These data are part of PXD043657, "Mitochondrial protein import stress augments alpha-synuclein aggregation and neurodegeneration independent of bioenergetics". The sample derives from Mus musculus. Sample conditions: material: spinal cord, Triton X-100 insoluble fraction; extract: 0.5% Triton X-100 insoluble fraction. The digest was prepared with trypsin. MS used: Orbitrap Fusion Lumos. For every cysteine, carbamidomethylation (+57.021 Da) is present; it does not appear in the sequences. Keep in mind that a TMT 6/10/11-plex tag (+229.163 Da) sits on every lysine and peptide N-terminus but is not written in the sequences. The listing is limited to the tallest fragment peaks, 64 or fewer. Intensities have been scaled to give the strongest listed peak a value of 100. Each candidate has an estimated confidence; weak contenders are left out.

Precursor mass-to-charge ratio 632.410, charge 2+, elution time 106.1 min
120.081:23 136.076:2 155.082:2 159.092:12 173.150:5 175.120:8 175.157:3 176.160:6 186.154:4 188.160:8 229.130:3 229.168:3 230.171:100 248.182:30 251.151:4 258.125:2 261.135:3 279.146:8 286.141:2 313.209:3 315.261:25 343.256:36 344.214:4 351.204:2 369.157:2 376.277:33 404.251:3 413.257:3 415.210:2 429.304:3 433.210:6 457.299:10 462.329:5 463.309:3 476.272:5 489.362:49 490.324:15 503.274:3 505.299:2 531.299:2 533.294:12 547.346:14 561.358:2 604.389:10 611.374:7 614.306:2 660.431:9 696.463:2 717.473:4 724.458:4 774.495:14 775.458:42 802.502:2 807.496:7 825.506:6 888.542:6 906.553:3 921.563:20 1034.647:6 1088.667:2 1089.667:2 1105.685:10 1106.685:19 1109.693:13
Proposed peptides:
1. LFGLDIK	0.65
2. IFGLDLK	0.30
Neutral mass: 1262.805 Da
Ions assigned, assuming the first: 230.171 (intact tag), 489.362 (y2), 775.458 (b5), 343.256 (b1), 376.277 (y1), 315.261 (a1), 120.081 (Imm-F), 921.563 (y6), 490.324 (b2), 547.346 (b3), 774.495 (y5), 604.389 (y3), 660.431 (b4), 433.210 (int FGLD), 888.542 (b6), 462.329 (a2), 717.473 (y4), 286.141 (int GLD)